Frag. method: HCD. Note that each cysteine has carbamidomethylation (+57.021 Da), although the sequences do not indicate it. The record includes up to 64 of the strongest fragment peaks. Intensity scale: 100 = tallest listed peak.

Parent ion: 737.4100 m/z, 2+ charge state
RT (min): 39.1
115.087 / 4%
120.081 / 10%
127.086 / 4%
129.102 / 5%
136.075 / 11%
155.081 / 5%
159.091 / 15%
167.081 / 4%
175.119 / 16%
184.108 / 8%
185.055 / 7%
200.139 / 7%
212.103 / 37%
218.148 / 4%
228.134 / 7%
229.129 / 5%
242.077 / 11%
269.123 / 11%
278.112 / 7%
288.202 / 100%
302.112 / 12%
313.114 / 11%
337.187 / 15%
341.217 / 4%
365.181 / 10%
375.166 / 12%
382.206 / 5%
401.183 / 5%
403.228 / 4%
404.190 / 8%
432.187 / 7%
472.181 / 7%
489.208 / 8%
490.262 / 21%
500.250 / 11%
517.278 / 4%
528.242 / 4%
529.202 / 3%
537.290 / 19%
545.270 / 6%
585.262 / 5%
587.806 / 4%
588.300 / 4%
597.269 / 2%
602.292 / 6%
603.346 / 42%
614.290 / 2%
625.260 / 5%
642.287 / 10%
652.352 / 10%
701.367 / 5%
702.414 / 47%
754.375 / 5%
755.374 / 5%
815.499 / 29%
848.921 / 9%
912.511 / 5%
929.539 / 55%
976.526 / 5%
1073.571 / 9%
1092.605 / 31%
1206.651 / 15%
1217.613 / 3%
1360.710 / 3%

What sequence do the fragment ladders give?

The neutral mass is 1472.805 Da for the 2+ precursor at m/z 737.4100.

y ions read from the C-terminal end; the starting point is water plus a proton (19.018):
y1 175.119: +156.101 = R
y2 288.202: +113.083 = L/I
y3 403.228: +115.026 = D
y4 490.262: +87.034 = S
y5 603.346: +113.084 = L/I
y6 702.414: +99.068 = V
y7 815.499: +113.085 = L/I
y8 929.539: +114.040 = N
y9 1092.605: +163.066 = Y
y10 1206.651: +114.046 = N
y12 1360.710: +154.059 = a gap that could be G + P
MH+ - last y ion: 113.10 = L/I

b ions: N-terminus first, starting mass one proton (1.007):
b(n) 382.206: +381.199 = an unresolved gap
b(n) 545.270: +163.064 = Y

These singly charged ions give only part of the sequence: L[gap 154.059]NYNLVLSDLR. Leu and Ile weigh the same, so both are written L.

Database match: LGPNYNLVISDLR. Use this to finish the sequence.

Gap 154.059 -> GP (154.074)
The peptide's calculated mass is 1472.799 Da.

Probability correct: 0.99
Assignments:
- y2, 288.202
- y8, 929.539
- y6, 702.414
- y5, 603.346
- int. PN, 212.103
- y9, 1092.605
- y7, 815.499
- y4, 490.262
- y1, 175.119
- y10, 1206.651
- int. PNY, 375.166
- immonium Y, 136.075
- int. GPN, 269.123
- b6-17, 642.287
- y11(2+), 652.352
- b4-17, 365.181
- int. PNYN, 489.208
- int. PN-28, 184.108
- int. NY, 278.112
- int. NL, 228.134
- int. GPNY, 432.187
- int. NL-28, 200.139
- b5, 545.270
- int. PNYNL, 602.292
- y8-17, 912.511
- b7-17, 755.374
- int. GP, 155.081
- b4, 382.206
- y3, 403.228
- b5-17, 528.242
- a5, 517.278
- int. GP-28, 127.086
- y12, 1360.710